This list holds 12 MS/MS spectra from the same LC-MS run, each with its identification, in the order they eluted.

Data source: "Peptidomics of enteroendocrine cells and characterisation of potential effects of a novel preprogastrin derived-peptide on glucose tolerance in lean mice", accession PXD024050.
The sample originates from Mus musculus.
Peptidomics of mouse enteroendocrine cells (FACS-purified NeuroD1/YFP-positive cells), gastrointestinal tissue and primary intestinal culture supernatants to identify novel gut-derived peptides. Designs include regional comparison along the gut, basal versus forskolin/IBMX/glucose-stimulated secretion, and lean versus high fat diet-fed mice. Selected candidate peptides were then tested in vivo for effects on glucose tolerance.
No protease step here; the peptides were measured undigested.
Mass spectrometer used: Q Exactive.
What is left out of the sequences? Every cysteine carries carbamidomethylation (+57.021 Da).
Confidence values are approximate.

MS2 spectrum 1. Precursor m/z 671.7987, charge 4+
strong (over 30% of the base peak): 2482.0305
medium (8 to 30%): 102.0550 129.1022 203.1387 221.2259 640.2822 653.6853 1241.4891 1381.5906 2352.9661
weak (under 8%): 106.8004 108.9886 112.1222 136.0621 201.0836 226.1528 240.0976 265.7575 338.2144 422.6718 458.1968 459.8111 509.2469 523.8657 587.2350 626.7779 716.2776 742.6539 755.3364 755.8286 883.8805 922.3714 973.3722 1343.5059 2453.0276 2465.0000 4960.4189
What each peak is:
y2	203.1387
b5	509.2469
b6	640.2822
b11++	626.7779
b12	1381.5906
b14++	755.3364
b16++	883.8805
b21	2352.9661
b22	2482.0305
b22-NH3	2465.0000
int(AE)	201.0836
int(PK)	226.1528
int(EGRD)	458.1968
imm. E	102.0550
First choice: KADGHMPKEEEEGAEQEGRDEELA
Estimated probability: 90%
Taxon: Mus musculus

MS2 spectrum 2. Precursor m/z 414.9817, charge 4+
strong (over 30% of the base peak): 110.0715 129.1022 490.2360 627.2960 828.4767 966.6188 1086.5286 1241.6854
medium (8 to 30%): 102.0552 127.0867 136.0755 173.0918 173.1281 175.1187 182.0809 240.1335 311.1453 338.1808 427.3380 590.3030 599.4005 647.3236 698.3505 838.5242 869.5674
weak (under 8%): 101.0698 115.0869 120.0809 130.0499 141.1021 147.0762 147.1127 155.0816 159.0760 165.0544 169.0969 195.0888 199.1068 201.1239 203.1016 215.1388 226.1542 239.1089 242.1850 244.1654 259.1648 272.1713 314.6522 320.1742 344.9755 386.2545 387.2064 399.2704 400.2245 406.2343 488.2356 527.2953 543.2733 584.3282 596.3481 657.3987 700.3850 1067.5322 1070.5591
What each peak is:
y1	147.1127
y5	599.4005
y8	869.5674
y9	966.6188
y1-H2O	129.1022
y2-NH3	201.1239
a2	203.1016
imm. E	102.0552
First choice: TENSTSAPAAKPKRAK
Estimated probability: 90%

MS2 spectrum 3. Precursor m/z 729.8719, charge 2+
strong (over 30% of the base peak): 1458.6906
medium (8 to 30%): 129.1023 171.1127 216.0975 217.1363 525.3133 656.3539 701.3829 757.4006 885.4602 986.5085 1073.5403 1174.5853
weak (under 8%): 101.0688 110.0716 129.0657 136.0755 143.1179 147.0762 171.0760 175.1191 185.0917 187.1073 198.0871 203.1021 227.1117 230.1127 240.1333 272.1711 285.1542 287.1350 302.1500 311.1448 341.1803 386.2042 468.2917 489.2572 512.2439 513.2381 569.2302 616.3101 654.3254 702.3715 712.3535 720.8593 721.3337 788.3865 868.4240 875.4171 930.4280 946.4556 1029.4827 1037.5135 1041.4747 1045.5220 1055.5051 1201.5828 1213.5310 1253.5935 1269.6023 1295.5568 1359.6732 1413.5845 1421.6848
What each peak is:
y2	272.1711
y6	616.3101
y11	1073.5403
b2	216.0975
b4	386.2042
b2-H2O	198.0871
parent-H2O++	720.8593
First choice: SQLGGLGMVTDAGRP
Estimated probability: 90%
Taxon: Mus musculus

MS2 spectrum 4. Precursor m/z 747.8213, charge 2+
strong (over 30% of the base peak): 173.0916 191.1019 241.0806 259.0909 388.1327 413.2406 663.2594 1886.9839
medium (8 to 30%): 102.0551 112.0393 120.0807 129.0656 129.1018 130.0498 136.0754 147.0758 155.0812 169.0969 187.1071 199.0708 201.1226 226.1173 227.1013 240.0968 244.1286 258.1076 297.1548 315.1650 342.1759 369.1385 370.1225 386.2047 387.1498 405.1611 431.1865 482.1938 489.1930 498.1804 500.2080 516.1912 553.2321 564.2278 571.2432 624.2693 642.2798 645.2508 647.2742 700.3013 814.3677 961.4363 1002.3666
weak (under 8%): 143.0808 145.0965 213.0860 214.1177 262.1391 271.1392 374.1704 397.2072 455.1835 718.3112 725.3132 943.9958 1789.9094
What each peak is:
y2	191.1019
y3	262.1391
b1	130.0498
b2	259.0909
b3	388.1327
b4	516.1912
b5	663.2594
y2-H2O	173.0916
y3-H2O	244.1286
y4-H2O	315.1650
y5-H2O	386.2047
y11-H2O	814.3677
y12-H2O	961.4363
b2-H2O	241.0806
b3-H2O	370.1225
b4-H2O	498.1804
b5-H2O	645.2508
b10-H2O	1002.3666
a1	102.0551
int(GA)	129.0656
int(AA)	143.0808
int(AAA)	214.1177
int(EQ-H2O)	240.0968
int(EQ)	258.1076
int(GAAA)	271.1392
int(EEQ-H2O)	369.1385
int(EEQ)	387.1498
imm. F	120.0807
First choice: (+42.01)-SEEQFGGDGAAAAATA
Estimated probability: 90%
Taxon: Mus musculus

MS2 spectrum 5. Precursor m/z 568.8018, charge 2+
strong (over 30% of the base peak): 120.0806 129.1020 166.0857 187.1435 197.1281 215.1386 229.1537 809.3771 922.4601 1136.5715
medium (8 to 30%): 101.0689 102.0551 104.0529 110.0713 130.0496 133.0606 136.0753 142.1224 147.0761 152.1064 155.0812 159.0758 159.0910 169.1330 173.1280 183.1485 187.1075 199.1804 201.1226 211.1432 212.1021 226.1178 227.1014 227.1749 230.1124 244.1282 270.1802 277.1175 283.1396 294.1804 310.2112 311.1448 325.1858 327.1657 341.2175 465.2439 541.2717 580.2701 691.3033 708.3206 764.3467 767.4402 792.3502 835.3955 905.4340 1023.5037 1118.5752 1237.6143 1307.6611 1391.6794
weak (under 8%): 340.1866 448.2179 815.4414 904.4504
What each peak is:
y1	166.0857
y2	294.1804
y4	465.2439
y5	580.2701
y7	809.3771
y8	922.4601
y9	1023.5037
b2	215.1386
y4-NH3	448.2179
y6-NH3	691.3033
y7-NH3	792.3502
y8-H2O	904.4504
y8-NH3	905.4340
b2-H2O	197.1281
b3-H2O	310.2112
a2	187.1435
int(TQ-H2O)	212.1021
int(TQ)	230.1124
imm. F	120.0806
First choice: LTITQDGNKF
Estimated probability: 99%
Taxon: Mus musculus

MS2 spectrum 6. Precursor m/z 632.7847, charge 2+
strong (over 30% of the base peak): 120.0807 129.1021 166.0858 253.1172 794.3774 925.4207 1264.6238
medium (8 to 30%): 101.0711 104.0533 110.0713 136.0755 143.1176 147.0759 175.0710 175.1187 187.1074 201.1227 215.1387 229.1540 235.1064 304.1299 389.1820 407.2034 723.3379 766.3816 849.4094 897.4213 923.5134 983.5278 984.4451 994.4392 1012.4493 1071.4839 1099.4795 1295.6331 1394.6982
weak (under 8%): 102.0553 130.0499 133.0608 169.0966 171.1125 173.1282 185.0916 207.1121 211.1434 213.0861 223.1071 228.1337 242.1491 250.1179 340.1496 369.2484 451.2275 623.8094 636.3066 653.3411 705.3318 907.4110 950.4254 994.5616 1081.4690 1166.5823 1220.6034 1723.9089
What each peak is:
y1	166.0858
y2	253.1172
y3	340.1496
b3	407.2034
b5	636.3066
b6	723.3379
b7	794.3774
b8	925.4207
b9	1012.4493
b10	1099.4795
y2-H2O	235.1064
b6-H2O	705.3318
b7-NH3++	389.1820
b8-H2O	907.4110
b9-H2O	994.4392
b10-H2O	1081.4690
a2	223.1071
a7	766.3816
a8	897.4213
a10	1071.4839
int(SS-CO)	147.0759
int(SS)	175.0710
imm. Q	101.0711
imm. M	104.0533
imm. F	120.0807
imm. Y	136.0755
First choice: SYRQTSAMSSF
Estimated probability: 99%
Taxon: Mus musculus

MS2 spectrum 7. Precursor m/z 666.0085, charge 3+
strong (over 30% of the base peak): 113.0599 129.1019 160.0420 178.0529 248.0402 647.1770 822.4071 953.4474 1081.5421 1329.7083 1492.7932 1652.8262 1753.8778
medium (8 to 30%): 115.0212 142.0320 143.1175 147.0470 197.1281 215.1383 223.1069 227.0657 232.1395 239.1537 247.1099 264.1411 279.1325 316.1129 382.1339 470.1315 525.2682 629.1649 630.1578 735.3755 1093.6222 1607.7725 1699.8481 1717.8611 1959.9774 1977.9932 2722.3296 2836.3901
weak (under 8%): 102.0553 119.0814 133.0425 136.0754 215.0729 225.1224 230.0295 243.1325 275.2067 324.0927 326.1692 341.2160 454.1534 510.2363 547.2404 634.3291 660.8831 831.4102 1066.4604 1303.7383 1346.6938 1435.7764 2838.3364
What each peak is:
y2	275.2067
y8	1093.6222
y10++	660.8831
y11	1435.7764
y12	1492.7932
y13	1652.8262
y14	1753.8778
b2	243.1325
y1-H2O	129.1019
b2-H2O	225.1224
b3-H2O	326.1692
a1	102.0553
a2	215.1383
imm. C(cam)	133.0425
First choice: ELTCGDQVCRQVFKKK
Estimated probability: 90%
Taxon: Mus musculus

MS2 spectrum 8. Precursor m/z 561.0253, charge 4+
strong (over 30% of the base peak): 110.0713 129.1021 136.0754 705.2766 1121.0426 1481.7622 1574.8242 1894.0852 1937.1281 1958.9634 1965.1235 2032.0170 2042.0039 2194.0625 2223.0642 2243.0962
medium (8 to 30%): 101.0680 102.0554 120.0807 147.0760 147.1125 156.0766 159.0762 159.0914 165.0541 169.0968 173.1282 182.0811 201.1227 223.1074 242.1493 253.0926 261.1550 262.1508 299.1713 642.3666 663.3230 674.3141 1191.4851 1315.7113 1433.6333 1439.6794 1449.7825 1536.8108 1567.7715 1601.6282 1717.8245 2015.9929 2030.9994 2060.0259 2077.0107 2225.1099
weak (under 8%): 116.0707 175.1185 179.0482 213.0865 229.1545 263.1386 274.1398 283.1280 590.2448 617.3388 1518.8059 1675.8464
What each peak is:
y1	182.0811
y2	283.1280
y12	1536.8108
b6	590.2448
b7	705.2766
b11	1191.4851
b13	1433.6333
b15	1717.8245
b17	1958.9634
b18	2060.0259
y12-H2O	1518.8059
b18-H2O	2042.0039
a2	147.0760
a18	2032.0170
parent++	1121.0426
imm. E	102.0554
imm. Y	136.0754
First choice: SSGRSDDNRESLEKRIQTY
Estimated probability: 90%
Taxon: Mus musculus

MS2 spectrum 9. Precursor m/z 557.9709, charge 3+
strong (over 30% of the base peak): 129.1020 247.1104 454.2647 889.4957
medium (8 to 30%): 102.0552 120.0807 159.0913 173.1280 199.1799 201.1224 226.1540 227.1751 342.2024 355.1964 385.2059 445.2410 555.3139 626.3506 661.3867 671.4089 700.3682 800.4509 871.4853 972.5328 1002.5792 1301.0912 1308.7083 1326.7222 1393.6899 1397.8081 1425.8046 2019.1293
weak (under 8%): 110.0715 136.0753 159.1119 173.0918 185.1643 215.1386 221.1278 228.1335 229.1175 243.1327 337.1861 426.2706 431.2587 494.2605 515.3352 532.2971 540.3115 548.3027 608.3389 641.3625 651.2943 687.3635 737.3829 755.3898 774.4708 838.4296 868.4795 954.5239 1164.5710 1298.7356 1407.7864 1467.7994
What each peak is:
y2	247.1104
y6	700.3682
b5	445.2410
b7	671.4089
b8	800.4509
b9	871.4853
b10	972.5328
b13	1326.7222
b6-H2O	540.3115
b10-H2O	954.5239
b13-H2O	1308.7083
b14-H2O	1407.7864
a13	1298.7356
int(PKE-H2O)	337.1861
int(PKE)	355.1964
int(PKEV)	454.2647
imm. E	102.0552
First choice: ASKSAILEATPKEVPM
Estimated probability: 90%
Taxon: Mus musculus

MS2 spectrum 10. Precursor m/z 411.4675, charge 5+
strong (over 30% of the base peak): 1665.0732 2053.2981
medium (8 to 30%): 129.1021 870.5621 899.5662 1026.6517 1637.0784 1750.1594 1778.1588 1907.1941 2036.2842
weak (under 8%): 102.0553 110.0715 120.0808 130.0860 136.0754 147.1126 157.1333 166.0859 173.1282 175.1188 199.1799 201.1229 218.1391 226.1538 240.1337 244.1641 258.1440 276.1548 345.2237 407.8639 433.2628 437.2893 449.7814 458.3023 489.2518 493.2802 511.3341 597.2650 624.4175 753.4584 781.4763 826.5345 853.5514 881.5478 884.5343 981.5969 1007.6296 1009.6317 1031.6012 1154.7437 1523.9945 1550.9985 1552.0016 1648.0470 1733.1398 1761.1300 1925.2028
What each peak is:
y1	147.1126
y2	276.1548
y8	899.5662
b8++	449.7814
b9	1026.6517
b10	1154.7437
b14	1552.0016
b15	1665.0732
b16	1778.1588
b17	1907.1941
y1-H2O	129.1021
y1-NH3	130.0860
y2-H2O	258.1440
b7-H2O	781.4763
b9-NH3	1009.6317
b15-NH3	1648.0470
b16-NH3	1761.1300
a14	1523.9945
a15	1637.0784
a16	1750.1594
parent-H2O^5	407.8639
parent	2053.2981
imm. E	102.0553
First choice: GRVRTKTVKKAARVIIEK
Estimated probability: 90%
Taxon: Mus musculus

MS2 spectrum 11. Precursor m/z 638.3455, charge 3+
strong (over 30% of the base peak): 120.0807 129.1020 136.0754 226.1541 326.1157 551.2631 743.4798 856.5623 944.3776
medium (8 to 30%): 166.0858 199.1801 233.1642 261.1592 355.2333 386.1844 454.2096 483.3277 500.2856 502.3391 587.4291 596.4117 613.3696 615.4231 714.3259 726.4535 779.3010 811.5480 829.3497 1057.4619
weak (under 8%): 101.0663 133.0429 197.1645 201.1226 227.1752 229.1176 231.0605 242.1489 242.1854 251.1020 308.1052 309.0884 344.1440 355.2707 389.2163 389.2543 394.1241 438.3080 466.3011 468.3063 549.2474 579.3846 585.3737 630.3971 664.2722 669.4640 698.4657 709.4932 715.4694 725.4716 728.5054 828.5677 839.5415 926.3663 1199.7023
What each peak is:
y1	166.0858
y2	326.1157
y3	454.2096
y4	551.2631
y5	714.3259
y6	829.3497
y7	944.3776
y8	1057.4619
b2	261.1592
b3	389.2543
b4	502.3391
b5	615.4231
b6	743.4798
b7	856.5623
b10	1199.7023
y2-H2O	308.1052
y7-H2O	926.3663
b6-H2O	725.4716
b6-NH3	726.4535
b7-NH3	839.5415
a2	233.1642
a5	587.4291
a7	828.5677
int(II-CO)	199.1801
int(LD-CO)	201.1226
int(PK)	226.1541
int(II)	227.1752
int(LD)	229.1176
int(DD)	231.0605
int(IQ)	242.1489
int(LK)	242.1854
int(LDD)	344.1440
int(IIQ)	355.2333
int(LKI)	355.2707
int(PKC)	386.1844
int(YPK)	389.2163
int(DDY)	394.1241
int(KIIQ)	483.3277
int(YPKC)	549.2474
imm. F	120.0807
imm. C(cam)	133.0429
imm. Y	136.0754
First choice: FLKIIQLLDDYPKCF
Estimated probability: 99%
Taxon: Mus musculus

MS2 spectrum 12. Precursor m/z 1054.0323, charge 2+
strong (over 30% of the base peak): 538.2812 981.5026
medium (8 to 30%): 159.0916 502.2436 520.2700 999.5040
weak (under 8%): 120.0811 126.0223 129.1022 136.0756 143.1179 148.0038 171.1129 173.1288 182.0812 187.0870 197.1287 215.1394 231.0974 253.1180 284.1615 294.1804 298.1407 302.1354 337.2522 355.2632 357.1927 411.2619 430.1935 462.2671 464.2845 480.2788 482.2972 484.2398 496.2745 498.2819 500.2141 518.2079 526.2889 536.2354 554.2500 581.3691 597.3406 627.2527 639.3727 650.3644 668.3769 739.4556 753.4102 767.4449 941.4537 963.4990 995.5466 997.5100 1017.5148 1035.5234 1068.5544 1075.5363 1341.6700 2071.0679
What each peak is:
y1	182.0812
y2	253.1180
b2	171.1129
b3	357.1927
b6	668.3769
b7	767.4449
b6-H2O	650.3644
a2	143.1179
a7	739.4556
imm. Y	136.0756
imm. W	159.0916
First choice: AVWPTLVDINSLDSLTEAY
Estimated probability: 90%